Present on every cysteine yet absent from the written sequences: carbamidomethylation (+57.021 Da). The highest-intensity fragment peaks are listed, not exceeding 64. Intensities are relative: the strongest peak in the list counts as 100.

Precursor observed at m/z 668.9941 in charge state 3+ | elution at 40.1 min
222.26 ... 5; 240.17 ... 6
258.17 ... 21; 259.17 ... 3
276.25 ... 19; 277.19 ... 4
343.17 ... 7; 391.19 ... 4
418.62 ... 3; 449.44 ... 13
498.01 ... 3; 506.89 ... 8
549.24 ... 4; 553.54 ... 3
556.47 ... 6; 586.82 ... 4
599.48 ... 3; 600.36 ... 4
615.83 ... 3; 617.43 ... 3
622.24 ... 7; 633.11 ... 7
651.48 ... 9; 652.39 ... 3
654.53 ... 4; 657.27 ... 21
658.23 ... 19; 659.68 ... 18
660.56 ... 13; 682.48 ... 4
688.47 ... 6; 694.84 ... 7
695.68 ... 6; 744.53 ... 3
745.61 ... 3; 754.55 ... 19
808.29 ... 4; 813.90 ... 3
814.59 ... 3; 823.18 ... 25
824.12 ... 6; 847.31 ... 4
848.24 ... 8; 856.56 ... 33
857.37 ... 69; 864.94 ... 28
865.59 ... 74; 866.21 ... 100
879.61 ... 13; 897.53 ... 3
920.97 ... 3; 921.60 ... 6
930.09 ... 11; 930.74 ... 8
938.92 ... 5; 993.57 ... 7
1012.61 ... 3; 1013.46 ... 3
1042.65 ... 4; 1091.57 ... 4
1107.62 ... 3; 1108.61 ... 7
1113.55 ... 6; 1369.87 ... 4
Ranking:
1. CSIHLAGLEDSQYK(+6.02)DEK(+6.02)	35%
Peak annotations: 823.18 (y14(2+)) | 754.55 (y13(2+)) | 879.61 (y15(2+)) | 343.17 (b3-H2O) | 682.48 (b6)

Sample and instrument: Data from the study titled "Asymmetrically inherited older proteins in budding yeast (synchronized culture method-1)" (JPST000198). The analysed material came from Saccharomyces cerevisiae. Conditions of this sample: material: mother cells; treatment: alpha-factor synchronization; time: one cell cycle after G1 release; fraction: fraction 5. Proteins were cut into peptides with trypsin. Analysis was carried out on LTQ Orbitrap. Fragment masses are of low resolution, good to about 0.5 m/z.